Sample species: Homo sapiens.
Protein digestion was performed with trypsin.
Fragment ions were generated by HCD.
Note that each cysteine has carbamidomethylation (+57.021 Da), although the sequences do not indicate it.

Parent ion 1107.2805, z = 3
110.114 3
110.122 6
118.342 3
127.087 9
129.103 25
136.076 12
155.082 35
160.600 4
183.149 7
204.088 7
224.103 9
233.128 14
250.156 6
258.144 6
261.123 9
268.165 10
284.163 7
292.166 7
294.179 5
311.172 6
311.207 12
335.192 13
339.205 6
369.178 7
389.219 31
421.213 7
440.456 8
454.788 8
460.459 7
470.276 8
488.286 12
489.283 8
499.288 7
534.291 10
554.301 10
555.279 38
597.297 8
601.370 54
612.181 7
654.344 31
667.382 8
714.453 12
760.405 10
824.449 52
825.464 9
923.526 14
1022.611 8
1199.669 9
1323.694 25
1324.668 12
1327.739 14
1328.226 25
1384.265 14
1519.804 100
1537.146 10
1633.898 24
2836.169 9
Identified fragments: 127.087 = a2 | 129.103 = y1-18 | 136.076 = imm Y | 155.082 = b2 | 233.128 = internal PY-28 | 250.156 = b3-18 | 258.144 = internal ISG | 261.123 = internal PY | 268.165 = b3 | 292.166 = internal YK | 311.207 = a4 | 335.192 = y3 | 339.205 = b4 | 369.178 = internal PVGD | 389.219 = internal PYK | 488.286 = internal PYKV | 554.301 = b6 | 555.279 = y5 | 601.370 = internal PYKVL | 654.344 = y6 | 667.382 = b7 | 760.405 = y15^2+ | 824.449 = y8 | 923.526 = y9 | 1323.694 = y13 | 1519.804 = y15
Interpretation: GPLASQISGLYLPYKVLPVGDEVVGIVGYTSK, probability 90%
Formula: C155H247N35O45 | Calculated monoisotopic mass: 3318.8115 Da | Precursor mass error: +2.5 ppm | Share of listed intensity explained: 66% | Protein: 5'-nucleotidase (NT5E, P21589) | Species: Homo sapiens | Observed mass: 3318.820 Da | Residues whose order the peaks leave open: G1-P2, S5-Q6, S8-L17, P18-V19, G20-V23, G25-I26, G28-Y29, T30-K32